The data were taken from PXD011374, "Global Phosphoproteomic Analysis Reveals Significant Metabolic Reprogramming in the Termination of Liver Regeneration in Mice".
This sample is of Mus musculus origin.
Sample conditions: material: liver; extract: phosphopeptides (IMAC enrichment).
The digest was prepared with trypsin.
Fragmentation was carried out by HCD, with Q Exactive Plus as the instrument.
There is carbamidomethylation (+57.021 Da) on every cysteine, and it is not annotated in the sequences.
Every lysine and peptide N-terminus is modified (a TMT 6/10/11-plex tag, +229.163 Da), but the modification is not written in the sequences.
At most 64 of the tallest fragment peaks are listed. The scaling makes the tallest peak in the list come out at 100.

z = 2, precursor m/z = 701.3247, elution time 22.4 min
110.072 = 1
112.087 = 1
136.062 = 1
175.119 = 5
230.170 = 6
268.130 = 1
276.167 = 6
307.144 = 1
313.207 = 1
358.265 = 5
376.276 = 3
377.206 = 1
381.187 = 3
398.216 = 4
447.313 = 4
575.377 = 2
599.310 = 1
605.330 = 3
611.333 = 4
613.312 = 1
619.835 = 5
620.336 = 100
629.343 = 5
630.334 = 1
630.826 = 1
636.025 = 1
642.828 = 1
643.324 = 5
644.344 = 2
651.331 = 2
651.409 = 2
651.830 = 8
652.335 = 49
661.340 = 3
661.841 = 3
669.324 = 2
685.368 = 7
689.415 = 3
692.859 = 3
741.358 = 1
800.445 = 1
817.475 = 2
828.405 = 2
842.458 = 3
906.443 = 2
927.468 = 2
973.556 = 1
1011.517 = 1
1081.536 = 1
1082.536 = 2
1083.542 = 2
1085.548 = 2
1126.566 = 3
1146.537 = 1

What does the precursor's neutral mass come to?
The value is 1400.635 Da, the product of (m/z − 1.00728) and 2.

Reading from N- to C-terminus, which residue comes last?
Arginine (R).

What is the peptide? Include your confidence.
M[Oxidation]VSQSQPGS[Phospho]R (90%); else M[Oxidation]VSQS[Phospho]QPGSR (5%)
The doubt is over which residue is modified.

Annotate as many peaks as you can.
112.087 -> imm(R-NH3); 175.119 -> y1; 230.170 -> whole tag; 377.206 -> b1; 398.216 -> y4-H3PO4; 613.312 -> y6-H3PO4; 652.335 -> parent-H3PO4++; 669.324 -> parent-CH4SO++; 741.358 -> y7-H3PO4; 828.405 -> y8-H3PO4; 842.458 -> b6-CH4SO; 906.443 -> b6; 927.468 -> y9-H3PO4

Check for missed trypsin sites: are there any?
There are none.

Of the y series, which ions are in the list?
y1.